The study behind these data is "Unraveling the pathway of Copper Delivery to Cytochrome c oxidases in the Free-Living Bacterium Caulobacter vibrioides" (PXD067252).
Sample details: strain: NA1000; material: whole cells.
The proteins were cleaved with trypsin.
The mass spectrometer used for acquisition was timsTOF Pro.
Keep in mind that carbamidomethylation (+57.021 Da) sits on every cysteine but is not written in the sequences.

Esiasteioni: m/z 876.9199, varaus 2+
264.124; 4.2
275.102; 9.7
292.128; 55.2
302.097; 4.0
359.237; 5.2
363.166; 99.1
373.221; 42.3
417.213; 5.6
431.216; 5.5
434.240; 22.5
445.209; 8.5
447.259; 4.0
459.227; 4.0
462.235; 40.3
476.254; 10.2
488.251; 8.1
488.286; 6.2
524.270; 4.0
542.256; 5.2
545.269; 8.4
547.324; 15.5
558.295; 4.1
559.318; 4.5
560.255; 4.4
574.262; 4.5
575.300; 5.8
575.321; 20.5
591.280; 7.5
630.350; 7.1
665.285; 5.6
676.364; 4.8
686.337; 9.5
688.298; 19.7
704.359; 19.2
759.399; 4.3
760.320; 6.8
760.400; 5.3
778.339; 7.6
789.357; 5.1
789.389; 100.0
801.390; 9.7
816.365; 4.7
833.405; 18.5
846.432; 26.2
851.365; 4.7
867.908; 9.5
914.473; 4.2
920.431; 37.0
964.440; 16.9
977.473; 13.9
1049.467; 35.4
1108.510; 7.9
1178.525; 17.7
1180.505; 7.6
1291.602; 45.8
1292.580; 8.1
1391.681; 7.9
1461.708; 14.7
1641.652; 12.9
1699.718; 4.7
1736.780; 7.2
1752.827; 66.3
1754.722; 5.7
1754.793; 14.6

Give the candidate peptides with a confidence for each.
YQAVIEEMPFGDPTR
Confidence: 99%
Could also be: none

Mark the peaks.
y7+ 789.389 | b3+ 363.166 | prec+ 1752.827 | b2+ 292.128 | y11+ 1291.602 | y3+ 373.221 | b4+ 462.235 | y8+ 920.431 | y9+ 1049.467 | a4+ 434.240 | b5+ 575.321 | b6+ 704.359 | b7+ 833.405 | y10+ 1178.525 | b8+ 964.440 | a5+ 547.324 | y13+ 1461.708 | b2-NH3+ 275.102 | prec-H2O++ 867.908 | b4-NH3+ 445.209 | y5+ 545.269 | y4+ 488.251 | a6+ 676.364 | b7-NH3+ 816.365 | b5-NH3+ 558.295
Apparently also in the isolation window: TTLDESMMSEAAEIAR (2+), giving b4+ 431.216 | y4+ 488.286 | y5+ 559.318 | b5+ 560.255 | y7+ 759.399 | y8+ 846.432 | y9+ 977.473 | y10+ 1108.510